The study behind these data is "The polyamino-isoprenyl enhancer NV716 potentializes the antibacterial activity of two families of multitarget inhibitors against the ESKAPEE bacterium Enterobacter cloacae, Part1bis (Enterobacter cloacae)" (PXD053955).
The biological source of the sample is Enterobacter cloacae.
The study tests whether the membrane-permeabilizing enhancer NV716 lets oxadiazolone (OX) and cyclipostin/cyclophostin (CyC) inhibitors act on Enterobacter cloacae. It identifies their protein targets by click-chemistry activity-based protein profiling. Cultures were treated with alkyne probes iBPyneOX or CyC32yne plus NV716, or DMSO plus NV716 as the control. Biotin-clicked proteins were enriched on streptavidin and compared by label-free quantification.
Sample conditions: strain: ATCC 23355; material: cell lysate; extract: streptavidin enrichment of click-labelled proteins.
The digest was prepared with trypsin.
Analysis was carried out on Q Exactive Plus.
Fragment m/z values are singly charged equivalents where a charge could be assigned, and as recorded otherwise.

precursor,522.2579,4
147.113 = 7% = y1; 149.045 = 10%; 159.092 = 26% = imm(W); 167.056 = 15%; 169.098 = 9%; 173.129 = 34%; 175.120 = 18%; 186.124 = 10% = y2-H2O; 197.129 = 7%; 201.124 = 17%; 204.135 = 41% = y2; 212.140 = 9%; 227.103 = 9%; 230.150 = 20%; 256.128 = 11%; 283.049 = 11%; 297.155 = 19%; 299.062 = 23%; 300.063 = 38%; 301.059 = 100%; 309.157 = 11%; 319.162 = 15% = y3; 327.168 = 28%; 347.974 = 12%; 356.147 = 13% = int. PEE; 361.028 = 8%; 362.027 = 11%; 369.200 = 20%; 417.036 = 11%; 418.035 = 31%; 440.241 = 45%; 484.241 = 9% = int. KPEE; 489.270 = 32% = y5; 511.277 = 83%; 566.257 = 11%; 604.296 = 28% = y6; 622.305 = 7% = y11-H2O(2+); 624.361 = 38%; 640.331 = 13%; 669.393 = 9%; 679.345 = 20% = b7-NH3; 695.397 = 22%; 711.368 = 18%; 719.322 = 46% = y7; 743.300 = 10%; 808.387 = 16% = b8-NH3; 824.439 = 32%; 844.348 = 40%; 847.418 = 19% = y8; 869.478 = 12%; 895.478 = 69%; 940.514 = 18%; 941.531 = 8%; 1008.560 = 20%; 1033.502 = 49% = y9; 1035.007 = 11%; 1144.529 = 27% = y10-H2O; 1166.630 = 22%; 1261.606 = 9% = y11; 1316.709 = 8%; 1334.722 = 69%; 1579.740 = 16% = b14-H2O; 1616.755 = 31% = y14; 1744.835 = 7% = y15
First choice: QGGVKPEEVEWKDN(+0.98)GLDGK, probability 99%
Modifications: deamidation on N14
Calculated monoisotopic mass: 2085.0015 Da
Precursor error: +0.5 ppm
Backbone bonds with an ion: 11 of 18
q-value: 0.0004
Measured neutral mass: 2085.002 Da
Residues the ladder does not order: Q1-V4, P6-E8, V9-E10, G15-L16